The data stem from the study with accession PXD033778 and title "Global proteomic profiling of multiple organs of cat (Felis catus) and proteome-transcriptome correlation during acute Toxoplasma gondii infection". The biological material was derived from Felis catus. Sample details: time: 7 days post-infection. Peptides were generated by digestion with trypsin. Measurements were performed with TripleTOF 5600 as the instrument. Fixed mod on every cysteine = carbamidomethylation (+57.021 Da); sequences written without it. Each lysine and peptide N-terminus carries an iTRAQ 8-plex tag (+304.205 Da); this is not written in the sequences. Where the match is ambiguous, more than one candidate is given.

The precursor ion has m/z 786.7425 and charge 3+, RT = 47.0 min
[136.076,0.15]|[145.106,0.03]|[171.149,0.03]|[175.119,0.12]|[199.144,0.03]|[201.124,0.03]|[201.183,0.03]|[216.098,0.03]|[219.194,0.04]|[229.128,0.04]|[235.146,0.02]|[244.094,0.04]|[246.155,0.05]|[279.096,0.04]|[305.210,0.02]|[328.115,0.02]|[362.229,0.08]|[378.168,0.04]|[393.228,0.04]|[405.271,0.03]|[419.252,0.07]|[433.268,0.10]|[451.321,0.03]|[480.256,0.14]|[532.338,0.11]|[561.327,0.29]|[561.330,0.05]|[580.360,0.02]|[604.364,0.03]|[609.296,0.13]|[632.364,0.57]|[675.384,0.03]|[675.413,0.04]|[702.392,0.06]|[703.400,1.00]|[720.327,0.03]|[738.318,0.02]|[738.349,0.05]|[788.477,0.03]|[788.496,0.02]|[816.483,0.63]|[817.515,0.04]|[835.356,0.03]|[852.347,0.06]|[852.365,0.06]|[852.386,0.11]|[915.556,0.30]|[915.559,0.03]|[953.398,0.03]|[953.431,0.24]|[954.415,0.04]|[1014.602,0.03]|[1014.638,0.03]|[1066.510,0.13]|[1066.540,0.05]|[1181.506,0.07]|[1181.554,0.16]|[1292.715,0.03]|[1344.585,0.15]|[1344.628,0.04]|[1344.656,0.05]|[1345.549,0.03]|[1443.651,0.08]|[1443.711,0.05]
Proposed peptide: GAQAAIVVYDITNEESFAR, probability 99%
Elemental formula: C97[13C]7H164N27[15N]O34
Calculated monoisotopic mass: 2357.2170 Da
Error: -4.8 ppm
Intensity explained: 75%
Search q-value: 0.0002
Protein match: RAB5A, member RAS oncogene family (RAB5A, A0ABI7X7R5)
Measured neutral mass: 2357.206 Da
Order not shown by the fragments: none
Peak identities:
175.119 y1
246.155 y2
393.228 y3
480.256 y4
609.296 y5
738.349 y6
852.386 y7
953.431 y8
1066.510 y9
1181.554 y10
1344.628 y11
1443.651 y12
362.229 b1
433.268 b2
561.330 b3
632.364 b4
703.400 b5
816.483 b6
915.556 b7
1014.638 b8
1292.715 b10
229.128 y2-NH3
720.327 y6-H2O
835.356 y7-NH3
405.271 a2
675.413 a5
788.496 a6
171.149 internal VV-CO
199.144 internal VV
216.098 internal TN
244.094 internal NE
279.096 internal YD
378.168 internal VYD
136.076 immonium Y
305.210 whole tag